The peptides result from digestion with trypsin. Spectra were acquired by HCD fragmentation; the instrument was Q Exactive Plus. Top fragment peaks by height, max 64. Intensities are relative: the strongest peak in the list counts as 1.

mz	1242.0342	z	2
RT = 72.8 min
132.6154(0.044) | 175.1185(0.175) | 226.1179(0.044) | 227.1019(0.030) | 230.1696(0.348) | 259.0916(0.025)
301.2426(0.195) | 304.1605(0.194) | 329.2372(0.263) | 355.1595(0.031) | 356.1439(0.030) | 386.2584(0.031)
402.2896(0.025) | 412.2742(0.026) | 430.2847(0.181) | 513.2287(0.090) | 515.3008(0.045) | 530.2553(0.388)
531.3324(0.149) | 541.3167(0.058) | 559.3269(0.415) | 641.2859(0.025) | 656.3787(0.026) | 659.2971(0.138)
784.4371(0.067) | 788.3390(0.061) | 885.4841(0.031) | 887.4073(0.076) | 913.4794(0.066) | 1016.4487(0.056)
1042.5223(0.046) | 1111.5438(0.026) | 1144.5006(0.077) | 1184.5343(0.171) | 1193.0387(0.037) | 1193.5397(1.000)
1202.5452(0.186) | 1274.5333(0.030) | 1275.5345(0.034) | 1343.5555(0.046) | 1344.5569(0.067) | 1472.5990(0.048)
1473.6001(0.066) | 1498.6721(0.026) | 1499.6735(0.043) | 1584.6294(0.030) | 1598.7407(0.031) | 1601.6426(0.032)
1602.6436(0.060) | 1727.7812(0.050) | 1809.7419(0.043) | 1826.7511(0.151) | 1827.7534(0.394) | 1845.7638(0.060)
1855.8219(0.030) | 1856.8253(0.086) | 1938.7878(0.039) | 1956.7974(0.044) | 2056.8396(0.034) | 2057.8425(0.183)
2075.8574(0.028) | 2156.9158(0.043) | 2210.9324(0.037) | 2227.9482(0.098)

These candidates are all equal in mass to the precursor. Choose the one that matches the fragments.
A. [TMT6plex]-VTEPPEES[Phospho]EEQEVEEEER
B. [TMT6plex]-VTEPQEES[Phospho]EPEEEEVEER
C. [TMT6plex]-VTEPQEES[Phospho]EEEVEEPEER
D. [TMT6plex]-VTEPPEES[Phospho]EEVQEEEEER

Candidate C: [TMT6plex]-VTEPQEES[Phospho]EEEVEEPEER. b and y ions matched to peaks: 6 for A, 10 for B, 15 for C and 6 for D.

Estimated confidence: high
Fragment ions: 175.12 [y1], 226.12 [int. PQ], 227.10 [int. EP], 230.17 [intact tag], 259.09 [int. EE], 301.24 [a1], 304.16 [y2], 329.24 [b1], 355.16 [int. EPQ], 356.14 [int. EEP], 402.29 [a2], 412.27 [b2-H2O], 430.28 [b2], 513.23 [y4-NH3], 530.26 [y4], 531.33 [a3], 541.32 [b3-H2O], 559.33 [b3], 641.29 [y5-H2O], 656.38 [b4], 659.30 [y5], 784.44 [b5], 788.34 [y6], 885.48 [a6], 887.41 [y7], 913.48 [b6], 1016.45 [y8], 1042.52 [b7], 1111.54 [b8-H3PO4], 1193.04 [p-H3PO4^2+], 1274.53 [y10], 1275.53 [y10 iso1], 1343.56 [y11-H3PO4], 1344.56 [y11-H3PO4 iso1], 1472.60 [y12-H3PO4], 1473.60 [y12-H3PO4 iso1], 1498.67 [b11-H3PO4], 1499.67 [b11-H3PO4 iso1], 1601.64 [y13-H3PO4], 1602.64 [y13-H3PO4 iso1], 1826.75 [y15-H3PO4], 1855.82 [b14-H3PO4], 2056.84 [y17-H3PO4]